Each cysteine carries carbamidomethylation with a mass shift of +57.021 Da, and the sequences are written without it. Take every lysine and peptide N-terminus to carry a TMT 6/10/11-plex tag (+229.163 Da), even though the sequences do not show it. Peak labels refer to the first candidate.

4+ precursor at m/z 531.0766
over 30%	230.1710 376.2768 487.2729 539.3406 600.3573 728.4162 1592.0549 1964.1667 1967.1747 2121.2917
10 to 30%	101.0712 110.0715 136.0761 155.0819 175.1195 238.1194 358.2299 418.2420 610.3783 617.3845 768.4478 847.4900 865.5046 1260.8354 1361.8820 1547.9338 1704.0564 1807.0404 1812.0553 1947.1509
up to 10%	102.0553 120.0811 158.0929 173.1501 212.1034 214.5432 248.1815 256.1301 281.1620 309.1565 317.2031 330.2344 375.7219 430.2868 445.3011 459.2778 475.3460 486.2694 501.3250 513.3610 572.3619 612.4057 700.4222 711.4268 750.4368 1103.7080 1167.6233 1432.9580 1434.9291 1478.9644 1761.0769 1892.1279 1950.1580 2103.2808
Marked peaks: 175.1195 y1 +R, 418.2420 y4 +GVS, 317.2031 b1 +S, 430.2868 b2 +L, 1704.0564 b9, 1761.0769 b10 +G, 158.0929 y1-NH3, 2121.2917 prec, 102.0553 Imm-E, 230.1710 cleaved tag
Call: SLTKETIKDGVSR, 0.90
PTMs: only the fixed ones; Chemical formula: C84[13C]12H168N21[15N]3O28; Theoretical neutral mass: 2120.2774 Da; Bonds covered: 5 of 12; Source protein: Inositol polyphosphate multikinase (IPMK, Q8NFU5); Location: 201-213; Protein's organism: Homo sapiens; Order not shown by the fragments: T3-D9, V11-S12

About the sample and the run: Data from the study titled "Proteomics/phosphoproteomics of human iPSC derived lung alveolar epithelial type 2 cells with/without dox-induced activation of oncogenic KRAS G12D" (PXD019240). The analysed material came from Homo sapiens. Experimental condition: strain: iPSC line with NKX2-1 GFP and SFTPC tdTomato reporters; material: iPSC-derived alveolar epithelial type 2 cells; genotype: doxycycline-inducible KRAS G12D in AAVS1; extract: whole proteome; tmt mix: doxycycline vs vehicle. Proteins were proteolysed with trypsin. Measured on Q Exactive HF-X. Note that fragments of known charge are reported as if singly charged.